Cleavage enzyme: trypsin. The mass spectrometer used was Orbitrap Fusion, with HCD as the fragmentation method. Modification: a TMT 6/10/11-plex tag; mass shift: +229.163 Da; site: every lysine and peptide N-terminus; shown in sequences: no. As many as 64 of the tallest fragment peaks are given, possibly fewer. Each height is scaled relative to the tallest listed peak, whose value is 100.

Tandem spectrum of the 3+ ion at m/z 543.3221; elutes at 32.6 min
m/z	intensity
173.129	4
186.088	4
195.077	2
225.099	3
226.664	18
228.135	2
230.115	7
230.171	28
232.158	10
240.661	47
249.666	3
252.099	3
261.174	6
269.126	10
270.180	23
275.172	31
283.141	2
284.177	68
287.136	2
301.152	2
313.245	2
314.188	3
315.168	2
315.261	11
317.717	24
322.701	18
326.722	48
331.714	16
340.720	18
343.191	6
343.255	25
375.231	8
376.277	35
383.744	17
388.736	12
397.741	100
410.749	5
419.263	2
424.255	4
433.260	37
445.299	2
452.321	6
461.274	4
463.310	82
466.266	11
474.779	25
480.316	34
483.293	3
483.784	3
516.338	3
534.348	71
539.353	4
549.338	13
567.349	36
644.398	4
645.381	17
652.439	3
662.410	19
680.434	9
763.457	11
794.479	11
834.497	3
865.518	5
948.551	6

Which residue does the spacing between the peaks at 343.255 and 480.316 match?
The residue mass of histidine (H) is 137.059, which matches the gap of 137.061.

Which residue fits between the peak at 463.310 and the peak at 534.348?
Delta = 71.038; match: alanine (A) (residue mass 71.037).

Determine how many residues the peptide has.
11 residues.

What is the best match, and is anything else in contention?
IHSINATQASK (99%)

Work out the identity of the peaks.
186.088 internal NA, 225.099 internal HS, 228.135 internal IN, 230.115 internal TQ, 230.171 cleaved tag, 232.158 y2(2+), 240.661 b2(2+), 269.126 internal NAT-H2O, 275.172 b3-H2O(2+), 283.141 internal ATQ-H2O, 284.177 b3(2+), 287.136 internal NAT, 301.152 internal ATQ, 315.168 internal SIN, 315.261 a1, 322.701 y4-H2O(2+), 331.714 b4-H2O(2+), 340.720 b4(2+), 343.255 b1, 376.277 y1, 388.736 b5-H2O(2+), 397.741 b5(2+), 424.255 b6-H2O(2+), 433.260 b6(2+), 445.299 y2-H2O, 452.321 a2, 463.310 y2, 474.779 b7-H2O(2+), 480.316 b2, 483.784 b7(2+), 516.338 y3-H2O, 534.348 y3, 539.353 a3, 549.338 b3-H2O, 567.349 b3, 644.398 y4-H2O, 645.381 y4-NH3, 652.439 a4, 662.410 y4, 680.434 b4, 763.457 y5, 794.479 b5, 834.497 y6, 865.518 b6, 948.551 b7-H2O

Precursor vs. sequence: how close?
That is an error of -0.9 ppm, since the calculated m/z is 543.3226.

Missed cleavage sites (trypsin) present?
None were missed.